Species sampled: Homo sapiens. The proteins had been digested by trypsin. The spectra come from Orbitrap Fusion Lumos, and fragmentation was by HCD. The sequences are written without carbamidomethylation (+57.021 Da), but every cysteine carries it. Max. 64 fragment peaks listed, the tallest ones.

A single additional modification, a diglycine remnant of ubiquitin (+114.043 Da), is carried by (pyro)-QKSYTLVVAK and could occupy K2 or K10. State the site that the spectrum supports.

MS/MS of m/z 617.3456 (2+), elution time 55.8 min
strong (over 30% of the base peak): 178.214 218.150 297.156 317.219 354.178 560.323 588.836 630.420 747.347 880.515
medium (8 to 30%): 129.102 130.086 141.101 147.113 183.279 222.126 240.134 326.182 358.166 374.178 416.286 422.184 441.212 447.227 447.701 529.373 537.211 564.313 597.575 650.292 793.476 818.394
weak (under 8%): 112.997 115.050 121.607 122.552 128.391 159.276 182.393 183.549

K2 accounts for y2 at 218.150, y3 at 317.219 and y8 at 880.515, which K10 cannot do. Assigned site K2: (pyro)-QK(gg)SYTLVVAK.

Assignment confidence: 99%
Ions assigned: 129.102 -> y1-H2O, 130.086 -> y1-NH3, 147.113 -> y1, 218.150 -> y2, 317.219 -> y3, 326.182 -> a2, 354.178 -> b2, 416.286 -> y4, 441.212 -> b3, 529.373 -> y5, 630.420 -> y6, 793.476 -> y7, 818.394 -> b6, 880.515 -> y8